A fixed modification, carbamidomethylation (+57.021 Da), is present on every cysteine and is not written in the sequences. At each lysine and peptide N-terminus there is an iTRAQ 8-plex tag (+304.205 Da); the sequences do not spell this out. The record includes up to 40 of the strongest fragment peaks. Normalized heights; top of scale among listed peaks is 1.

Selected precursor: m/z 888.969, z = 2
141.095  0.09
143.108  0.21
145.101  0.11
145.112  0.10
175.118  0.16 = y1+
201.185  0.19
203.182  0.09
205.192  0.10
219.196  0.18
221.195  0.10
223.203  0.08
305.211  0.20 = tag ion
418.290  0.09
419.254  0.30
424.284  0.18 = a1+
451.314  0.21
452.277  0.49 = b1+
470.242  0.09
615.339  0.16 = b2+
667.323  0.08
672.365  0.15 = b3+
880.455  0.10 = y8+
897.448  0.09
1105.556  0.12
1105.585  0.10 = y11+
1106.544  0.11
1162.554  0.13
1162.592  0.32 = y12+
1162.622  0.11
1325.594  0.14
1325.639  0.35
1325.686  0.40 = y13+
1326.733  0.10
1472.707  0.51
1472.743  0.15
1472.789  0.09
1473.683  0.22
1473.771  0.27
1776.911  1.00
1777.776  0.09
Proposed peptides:
* FYGPAGPYGIFAGR (0.90)
Calculated monoisotopic mass: 1775.9302 Da; Share of listed intensity explained: 29%; Measured neutral mass: 1775.923 Da; Residues whose order the peaks leave open: P4-G6, P7-G13

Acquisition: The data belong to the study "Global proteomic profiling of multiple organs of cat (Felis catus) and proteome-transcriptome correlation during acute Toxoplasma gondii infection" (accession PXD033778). The sample material stems from Felis catus. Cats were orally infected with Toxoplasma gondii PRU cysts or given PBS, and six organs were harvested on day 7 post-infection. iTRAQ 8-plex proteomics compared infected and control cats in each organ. Recorded for this sample: time: 7 days post-infection. The digest was prepared with trypsin. The instrument used was TripleTOF 5600.